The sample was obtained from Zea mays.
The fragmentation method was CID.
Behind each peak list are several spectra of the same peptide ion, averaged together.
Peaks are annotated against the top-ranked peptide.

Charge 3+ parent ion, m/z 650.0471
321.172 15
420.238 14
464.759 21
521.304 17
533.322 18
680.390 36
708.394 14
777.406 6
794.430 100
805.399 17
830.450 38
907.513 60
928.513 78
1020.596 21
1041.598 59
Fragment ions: 794.430: y7, 928.513: b8, 907.513: y8, 1041.598: b9, 680.390: y6, 1020.596: y9, 464.759: b8++, 533.322: y5, 521.304: b9++, 321.172: y3, 420.238: y4, 708.394: b12++, 777.406: y7-NH3
Call: VLRPFTDVLINFLVSSK
Reliability: 90%
Mods: none | Calculated mass: 1947.1193 Da | Order not shown by the fragments: V1-V8, S15-K17